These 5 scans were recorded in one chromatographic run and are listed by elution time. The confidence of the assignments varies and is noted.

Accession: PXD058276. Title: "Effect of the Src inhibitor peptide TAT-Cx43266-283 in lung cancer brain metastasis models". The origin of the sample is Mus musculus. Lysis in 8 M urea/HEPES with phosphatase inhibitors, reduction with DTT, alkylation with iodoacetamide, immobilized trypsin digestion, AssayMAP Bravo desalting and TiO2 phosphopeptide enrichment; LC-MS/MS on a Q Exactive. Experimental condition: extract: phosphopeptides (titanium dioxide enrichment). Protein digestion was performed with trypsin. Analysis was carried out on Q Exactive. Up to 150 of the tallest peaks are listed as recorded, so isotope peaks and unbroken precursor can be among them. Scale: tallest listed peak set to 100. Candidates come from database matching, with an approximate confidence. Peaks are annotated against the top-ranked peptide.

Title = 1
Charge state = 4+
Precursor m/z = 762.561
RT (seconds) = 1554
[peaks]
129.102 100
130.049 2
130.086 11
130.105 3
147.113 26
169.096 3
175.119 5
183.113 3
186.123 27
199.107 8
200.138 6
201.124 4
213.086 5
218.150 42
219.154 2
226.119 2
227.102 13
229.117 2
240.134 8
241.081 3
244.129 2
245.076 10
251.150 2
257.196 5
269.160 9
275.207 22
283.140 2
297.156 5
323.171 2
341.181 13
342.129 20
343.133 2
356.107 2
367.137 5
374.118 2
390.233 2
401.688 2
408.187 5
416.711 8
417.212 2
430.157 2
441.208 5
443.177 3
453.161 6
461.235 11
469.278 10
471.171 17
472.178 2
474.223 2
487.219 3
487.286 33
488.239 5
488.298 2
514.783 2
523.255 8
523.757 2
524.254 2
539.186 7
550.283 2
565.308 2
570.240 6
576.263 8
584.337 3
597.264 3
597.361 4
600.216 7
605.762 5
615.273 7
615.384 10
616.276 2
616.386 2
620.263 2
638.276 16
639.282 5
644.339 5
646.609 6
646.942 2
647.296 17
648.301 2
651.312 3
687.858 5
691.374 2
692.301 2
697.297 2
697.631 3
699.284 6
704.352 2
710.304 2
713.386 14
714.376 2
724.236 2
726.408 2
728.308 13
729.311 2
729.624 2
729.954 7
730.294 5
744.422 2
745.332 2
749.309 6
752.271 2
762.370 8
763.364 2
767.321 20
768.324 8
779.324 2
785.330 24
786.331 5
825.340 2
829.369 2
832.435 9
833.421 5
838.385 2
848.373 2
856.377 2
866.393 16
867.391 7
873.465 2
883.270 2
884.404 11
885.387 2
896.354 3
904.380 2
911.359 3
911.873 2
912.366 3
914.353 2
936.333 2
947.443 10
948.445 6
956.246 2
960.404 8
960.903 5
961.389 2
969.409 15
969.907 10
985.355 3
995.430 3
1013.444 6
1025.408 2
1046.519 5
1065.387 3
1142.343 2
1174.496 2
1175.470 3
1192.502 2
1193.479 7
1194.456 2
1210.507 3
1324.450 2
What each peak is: no ion series assigned
Shortlist: no confident match

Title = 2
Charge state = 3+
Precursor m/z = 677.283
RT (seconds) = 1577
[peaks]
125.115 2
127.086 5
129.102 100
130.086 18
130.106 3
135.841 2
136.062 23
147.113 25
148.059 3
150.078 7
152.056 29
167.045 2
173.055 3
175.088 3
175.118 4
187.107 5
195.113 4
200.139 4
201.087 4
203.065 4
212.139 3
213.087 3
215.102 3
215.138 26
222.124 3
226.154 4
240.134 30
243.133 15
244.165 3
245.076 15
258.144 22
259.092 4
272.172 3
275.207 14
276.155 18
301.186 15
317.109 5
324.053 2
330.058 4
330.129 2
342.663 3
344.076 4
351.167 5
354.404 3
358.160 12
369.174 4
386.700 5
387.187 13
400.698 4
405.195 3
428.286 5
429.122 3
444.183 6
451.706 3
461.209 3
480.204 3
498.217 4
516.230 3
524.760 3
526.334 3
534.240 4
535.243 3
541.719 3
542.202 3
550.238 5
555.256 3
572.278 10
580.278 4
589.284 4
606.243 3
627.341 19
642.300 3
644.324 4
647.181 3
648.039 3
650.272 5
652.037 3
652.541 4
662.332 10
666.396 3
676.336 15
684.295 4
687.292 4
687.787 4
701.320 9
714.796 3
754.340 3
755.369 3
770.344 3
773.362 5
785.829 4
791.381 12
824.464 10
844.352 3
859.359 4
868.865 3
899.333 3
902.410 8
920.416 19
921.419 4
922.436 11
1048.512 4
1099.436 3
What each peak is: 147.113 y1, 276.155 y2, 405.195 y3, 258.144 b2, 773.362 b7, 387.187 b7 2+, 902.410 b8, 451.706 b8 2+, 516.230 b9 2+, 129.102 y1-H2O, 130.086 y1-NH3, 240.134 b2-H2O, 215.102 b4-NH3 2+, 130.106 y1-H2O 13C
Shortlist:
  KESTPETEEGAPT[Phospho]TSEEK | very low, 30%
  KESTPETEEGAPTTS[Phospho]EEK | very low, 20%
  KESTPETEEGAPTT[Phospho]SEEK | very low, 10%
  KEST[Phospho]PETEEGAPTTSEEK | very low, 10%
  something else | very low, 30%
The fragments leave the site open.

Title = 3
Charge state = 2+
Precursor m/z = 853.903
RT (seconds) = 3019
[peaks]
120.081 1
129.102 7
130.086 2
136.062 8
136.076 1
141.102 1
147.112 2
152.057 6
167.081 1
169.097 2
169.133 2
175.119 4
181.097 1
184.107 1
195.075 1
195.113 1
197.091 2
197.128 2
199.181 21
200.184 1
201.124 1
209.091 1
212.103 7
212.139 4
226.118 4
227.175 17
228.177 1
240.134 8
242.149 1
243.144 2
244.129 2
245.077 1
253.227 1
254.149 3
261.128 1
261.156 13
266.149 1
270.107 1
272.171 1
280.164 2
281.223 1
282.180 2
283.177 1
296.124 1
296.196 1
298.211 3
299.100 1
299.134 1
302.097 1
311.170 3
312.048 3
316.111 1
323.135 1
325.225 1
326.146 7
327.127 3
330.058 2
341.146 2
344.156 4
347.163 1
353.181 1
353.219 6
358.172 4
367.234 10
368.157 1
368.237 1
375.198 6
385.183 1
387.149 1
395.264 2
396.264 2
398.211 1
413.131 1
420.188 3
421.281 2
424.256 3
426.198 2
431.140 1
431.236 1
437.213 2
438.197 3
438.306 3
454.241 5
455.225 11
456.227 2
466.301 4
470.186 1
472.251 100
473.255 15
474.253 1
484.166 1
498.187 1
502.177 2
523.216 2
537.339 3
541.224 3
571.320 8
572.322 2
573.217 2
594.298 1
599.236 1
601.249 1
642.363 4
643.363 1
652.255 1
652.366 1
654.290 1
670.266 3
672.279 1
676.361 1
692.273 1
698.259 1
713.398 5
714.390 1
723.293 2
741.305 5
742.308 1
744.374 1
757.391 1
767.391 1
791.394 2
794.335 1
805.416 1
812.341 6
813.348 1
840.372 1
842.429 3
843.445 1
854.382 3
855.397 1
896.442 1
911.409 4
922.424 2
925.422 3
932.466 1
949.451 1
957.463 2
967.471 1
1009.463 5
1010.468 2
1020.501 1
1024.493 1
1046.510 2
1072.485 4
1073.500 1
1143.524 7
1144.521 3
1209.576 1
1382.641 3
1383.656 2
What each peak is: 147.112 y1, 261.156 y2, 375.198 y3, 472.251 y4, 571.320 y5, 642.363 y6, 713.398 y7, 842.429 y8, 957.463 y9, 1072.485 y10, 1143.524 y11, 227.175 b2, 298.211 b3, 129.102 y1-H2O, 130.086 y1-NH3, 243.144 y2-H2O, 244.129 y2-NH3, 358.172 y3-NH3, 454.241 y4-H2O, 455.225 y4-NH3, 1382.641 y14-H3PO4, 367.234 b4-H3PO4, 466.301 b5-H3PO4, 537.339 b6-H3PO4, 652.366 b7-H3PO4, 767.391 b8-H3PO4, 896.442 b9-H3PO4, 967.471 b10-H3PO4, 199.181 a2, 169.133 VP-CO internal, 184.107 PN-CO internal, 197.128 VP internal, 212.103 PN internal, 242.149 AAV internal, 245.077 DE internal, 302.097 ADD internal, 311.170 VPN internal, 316.111 DEA internal, 326.146 PNN internal, 387.149 DEAA internal, 431.140 ADDE internal, 200.184 a2 13C, 228.177 b2 13C, 368.237 b4-H3PO4 13C, 456.227 y4-NH3 13C, 473.255 y4 13C, 474.253 y4 13C2, 572.322 y5 13C, 643.363 y6 13C, 1144.521 y11 13C, 1383.656 y14-H3PO4 13C
Shortlist:
  LIAS[Phospho]VADDEAAVPNNK | very high, 99%

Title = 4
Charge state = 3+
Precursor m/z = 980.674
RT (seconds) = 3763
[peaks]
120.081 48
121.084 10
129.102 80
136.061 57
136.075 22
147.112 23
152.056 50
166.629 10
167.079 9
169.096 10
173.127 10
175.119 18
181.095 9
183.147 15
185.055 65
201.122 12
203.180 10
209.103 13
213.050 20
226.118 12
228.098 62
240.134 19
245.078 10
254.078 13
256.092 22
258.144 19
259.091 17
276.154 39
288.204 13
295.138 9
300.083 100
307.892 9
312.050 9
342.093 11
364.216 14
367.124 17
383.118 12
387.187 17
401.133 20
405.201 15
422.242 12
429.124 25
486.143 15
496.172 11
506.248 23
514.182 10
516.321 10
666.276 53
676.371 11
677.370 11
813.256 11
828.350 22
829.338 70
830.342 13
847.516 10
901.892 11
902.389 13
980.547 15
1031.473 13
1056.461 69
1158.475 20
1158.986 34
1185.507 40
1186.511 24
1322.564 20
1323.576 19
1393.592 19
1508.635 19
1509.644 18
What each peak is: 147.112 y1, 276.154 y2, 405.201 y3, 506.248 y4, 666.276 y5, 829.338 y6, 1056.461 y8, 1185.507 y9, 1322.564 y10, 1393.592 y11, 1508.635 y12, 828.350 y13 2+, 901.892 y14 2+, 129.102 y1-H2O, 258.144 y2-H2O, 387.187 y3-H2O, 1158.475 y19-H3PO4 2+, 185.055 b2-H3PO4, 300.083 b3-H3PO4, 429.124 b4-H3PO4, 486.143 b5-H3PO4, 209.103 AH internal, 245.078 DE internal, 259.091 EE internal, 120.081 imm F, 136.075 imm Y, 121.084 imm F 13C, 830.342 y6 13C, 902.389 y14 2+ 13C, 1158.986 y19-H3PO4 2+ 13C, 1186.511 y9 13C, 1323.576 y10 13C, 1509.644 y12 13C
Shortlist:
  DS[Phospho]DEGS[Phospho]EEEFFDAHENLYC[Carbamidomethyl]TEEK | very high, 99%

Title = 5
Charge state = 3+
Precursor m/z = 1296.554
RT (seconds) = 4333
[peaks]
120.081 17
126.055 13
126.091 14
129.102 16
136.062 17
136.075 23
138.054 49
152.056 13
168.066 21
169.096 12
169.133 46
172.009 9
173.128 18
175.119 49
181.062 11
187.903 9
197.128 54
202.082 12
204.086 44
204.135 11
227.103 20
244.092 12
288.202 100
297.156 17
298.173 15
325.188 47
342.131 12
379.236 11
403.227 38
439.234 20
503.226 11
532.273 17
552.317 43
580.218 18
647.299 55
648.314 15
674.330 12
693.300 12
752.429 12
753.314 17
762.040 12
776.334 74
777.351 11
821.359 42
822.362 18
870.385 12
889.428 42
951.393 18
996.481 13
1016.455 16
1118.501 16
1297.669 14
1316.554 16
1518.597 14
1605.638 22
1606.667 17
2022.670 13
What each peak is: 175.119 y1, 288.202 y2, 403.227 y3, 532.273 y4, 647.299 y5, 776.334 y6, 889.428 y7, 298.173 b3, 752.429 b7, 1316.554 y11-H3PO4, 1605.638 y14-H3PO4, 379.236 b4-H2O, 173.128 a2, 169.133 PV-CO internal, 197.128 PV internal, 202.082 SN internal, 244.092 NE internal, 325.188 PVQ internal, 552.317 PVQNL internal, 120.081 imm F, 136.075 imm Y
Shortlist:
  SLPVQNLSQSLSNSFNSSYMSSDNES[Phospho]DIEDEDLR | high, 85%
  something else | very low, 15%